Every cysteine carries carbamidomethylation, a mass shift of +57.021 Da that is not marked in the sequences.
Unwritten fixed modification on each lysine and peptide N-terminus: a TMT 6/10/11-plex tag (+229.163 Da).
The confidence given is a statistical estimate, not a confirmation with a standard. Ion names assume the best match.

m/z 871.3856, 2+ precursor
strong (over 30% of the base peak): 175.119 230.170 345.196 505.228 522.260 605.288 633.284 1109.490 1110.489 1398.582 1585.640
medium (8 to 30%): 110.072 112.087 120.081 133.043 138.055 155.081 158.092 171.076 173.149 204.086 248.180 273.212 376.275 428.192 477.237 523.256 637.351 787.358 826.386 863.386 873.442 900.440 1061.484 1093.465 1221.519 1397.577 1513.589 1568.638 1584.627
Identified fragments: y1 at 175.119, y4 at 522.260, y9 at 1109.490, y11 at 1397.577, b1 at 345.196, b2 at 505.228, b3 at 633.284, b5 at 787.358, b6 at 900.440, y1-NH3 at 158.092, a2 at 477.237, a3 at 605.288, internal PG at 155.081, internal PGLC at 428.192, immonium R-NH3 at 112.087, immonium F at 120.081, immonium C(cam) at 133.043, whole tag at 230.170
Plausible peptides:
1. DCQPGLCCAFQ(deam)R, probability 98%
Modifications: deamidation on Q11 | Chemical formula: C68[13C]4H113N20[15N]O23S3 | Intensity explained: 58% | Backbone bonds with an ion: 7 of 11 | Protein: Dickkopf-related protein 3 (DKK3, Q9UBP4) | Position in protein: 213-224 | Precursor neutral mass: 1740.757 Da | Residues whose order the peaks leave open: P4-G5, A9-Q11

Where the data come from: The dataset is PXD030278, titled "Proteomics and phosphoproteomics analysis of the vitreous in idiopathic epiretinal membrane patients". The sample comes from Homo sapiens. The sample: material: vitreous humor. Digested with trypsin. The fragmentation method was HCD, and the measurements were made on Orbitrap Exploris 480.